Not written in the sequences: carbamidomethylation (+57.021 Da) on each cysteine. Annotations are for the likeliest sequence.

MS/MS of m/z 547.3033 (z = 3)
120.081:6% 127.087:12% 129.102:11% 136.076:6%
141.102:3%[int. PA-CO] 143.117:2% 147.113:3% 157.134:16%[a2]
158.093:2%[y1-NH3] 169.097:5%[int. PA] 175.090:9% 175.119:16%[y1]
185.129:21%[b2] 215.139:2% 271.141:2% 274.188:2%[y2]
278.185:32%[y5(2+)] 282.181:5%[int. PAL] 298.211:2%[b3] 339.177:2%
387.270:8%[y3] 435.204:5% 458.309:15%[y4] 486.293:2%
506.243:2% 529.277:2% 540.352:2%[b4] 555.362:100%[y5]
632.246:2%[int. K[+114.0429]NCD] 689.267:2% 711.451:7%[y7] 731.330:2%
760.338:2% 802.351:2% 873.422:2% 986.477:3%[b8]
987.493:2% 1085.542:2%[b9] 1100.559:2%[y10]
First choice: IAIK[+114.0429]NCDGVPALVR, 99%
Cleavages seen: 10 of 13
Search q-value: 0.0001
Precursor neutral mass: 1638.888 Da
Residues the ladder does not order: I1-A2, N5-D7

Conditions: Organism(s): Mus musculus. Conditions of this sample: material: macrophages; treatment: lipopolysaccharide; extract: K-ε-GG ubiquitin remnant peptide enrichment. Digested with trypsin. The instrument in this experiment was Q Exactive; ions were fragmented by HCD.